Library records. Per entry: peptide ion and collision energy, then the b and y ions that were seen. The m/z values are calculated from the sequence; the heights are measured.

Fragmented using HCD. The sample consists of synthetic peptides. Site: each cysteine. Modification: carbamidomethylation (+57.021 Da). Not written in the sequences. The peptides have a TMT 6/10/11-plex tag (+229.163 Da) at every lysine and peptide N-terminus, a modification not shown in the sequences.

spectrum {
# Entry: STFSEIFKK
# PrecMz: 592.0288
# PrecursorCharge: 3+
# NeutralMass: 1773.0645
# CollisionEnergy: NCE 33
317.202 <371> b1
367.270 <171> y2++
376.276 <571> y1
418.250 <257> b2
440.805 <400> y3++
497.347 <999> y4++
561.868 <200> y5++
565.318 <200> b3
605.384 <428> y6++
652.350 <114> b4
678.918 <400> y7++
699.905 <400> b8++
729.442 <542> y8++
733.534 <114> y2
781.393 <599> b5
880.602 <143> y3
894.477 <171> b6
1041.545 <57> b7
}

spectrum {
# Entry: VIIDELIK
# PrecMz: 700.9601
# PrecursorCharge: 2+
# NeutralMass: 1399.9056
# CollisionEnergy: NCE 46
329.239 <999> b1
376.276 <450> y1
442.323 <490> b2
489.360 <190> y2
555.407 <120> b3
602.444 <100> y3
670.434 <500> b4
731.486 <120> y4
799.476 <320> b5
846.513 <70> y5
912.560 <70> b6
959.597 <40> y6
1025.644 <10> b7
1072.682 <30> y7
}

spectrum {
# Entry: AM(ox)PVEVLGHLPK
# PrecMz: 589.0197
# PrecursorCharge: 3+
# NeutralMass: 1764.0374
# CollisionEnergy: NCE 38
237.168 <10> y2++
301.207 <20> b1
362.239 <20> y4++
376.276 <130> y1
390.750 <20> y5++
448.243 <70> b2
473.328 <999> y2
586.413 <110> y3
590.323 <30> b9++
644.364 <20> b4
723.471 <10> y4
773.406 <90> b5
780.493 <50> y5
872.475 <50> b6
893.577 <10> y6
985.559 <30> b7
1042.580 <80> b8
}